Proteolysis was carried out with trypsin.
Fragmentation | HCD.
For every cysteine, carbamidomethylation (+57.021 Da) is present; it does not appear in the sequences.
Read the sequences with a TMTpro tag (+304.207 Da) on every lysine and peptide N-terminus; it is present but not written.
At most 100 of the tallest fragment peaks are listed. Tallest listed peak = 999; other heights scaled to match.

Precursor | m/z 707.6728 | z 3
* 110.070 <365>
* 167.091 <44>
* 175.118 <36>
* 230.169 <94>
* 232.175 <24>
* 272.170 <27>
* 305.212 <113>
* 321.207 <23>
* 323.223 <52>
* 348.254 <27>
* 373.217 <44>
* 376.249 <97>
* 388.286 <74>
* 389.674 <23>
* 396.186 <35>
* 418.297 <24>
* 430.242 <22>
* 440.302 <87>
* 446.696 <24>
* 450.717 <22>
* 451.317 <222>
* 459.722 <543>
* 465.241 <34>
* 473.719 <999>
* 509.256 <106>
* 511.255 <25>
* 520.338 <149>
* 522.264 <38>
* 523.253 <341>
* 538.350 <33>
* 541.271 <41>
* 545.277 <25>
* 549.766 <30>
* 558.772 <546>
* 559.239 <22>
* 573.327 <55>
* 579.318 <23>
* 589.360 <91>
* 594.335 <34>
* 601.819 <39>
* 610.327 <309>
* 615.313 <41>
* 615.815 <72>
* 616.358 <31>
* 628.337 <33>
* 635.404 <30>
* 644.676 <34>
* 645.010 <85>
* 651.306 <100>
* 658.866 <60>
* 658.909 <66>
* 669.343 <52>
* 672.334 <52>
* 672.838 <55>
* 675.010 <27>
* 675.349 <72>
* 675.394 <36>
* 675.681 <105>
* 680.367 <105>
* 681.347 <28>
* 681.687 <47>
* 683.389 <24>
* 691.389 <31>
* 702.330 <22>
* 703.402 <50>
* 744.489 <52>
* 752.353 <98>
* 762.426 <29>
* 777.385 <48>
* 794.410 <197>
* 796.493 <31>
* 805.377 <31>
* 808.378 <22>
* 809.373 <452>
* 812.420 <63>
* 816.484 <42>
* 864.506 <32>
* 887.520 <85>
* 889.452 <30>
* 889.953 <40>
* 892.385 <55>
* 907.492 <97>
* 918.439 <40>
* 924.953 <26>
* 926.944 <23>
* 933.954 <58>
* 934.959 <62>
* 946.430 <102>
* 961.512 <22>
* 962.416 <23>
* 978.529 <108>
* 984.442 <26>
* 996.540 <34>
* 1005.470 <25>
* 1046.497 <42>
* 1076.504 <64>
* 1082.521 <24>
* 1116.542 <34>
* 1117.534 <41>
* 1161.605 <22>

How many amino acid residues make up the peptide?
Number of residues: 13.

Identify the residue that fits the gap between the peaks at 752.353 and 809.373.
Gap 57.020: glycine (G), residue mass 57.021.

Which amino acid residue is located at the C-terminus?
Lysine, symbol K.

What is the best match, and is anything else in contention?
CGETGHVAINCS(ph)K 0.99

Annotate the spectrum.
473.719 b6++ | 558.772 b8++ | 809.373 b5 | 110.070 immonium H | 523.253 b7++ | 451.317 y1 | 794.410 y4-H3PO4 | 520.338 y2-H3PO4 | 305.212 cleaved tag | 978.529 y6-H3PO4 | 680.367 y3-H3PO4 | 946.430 b6 | 651.306 b3 | 752.353 b4 | 907.492 y5-H3PO4 | 1076.504 y6 | 892.385 y4 | 672.838 b10++ isotope | 672.334 b10++ | 615.313 b9++ | 918.439 a6 | 522.264 b2 | 465.241 b1 | 1116.542 b8 | 549.766 b8-H2O++ | 675.010 prec-H3PO4+++ | 1005.470 y5 | 446.696 y4++ | 389.674 y3++

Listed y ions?
y1, y3, y4, y5 and y6.

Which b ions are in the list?
b1, b2, b3, b4, b5, b6, b7, b8, b9 and b10.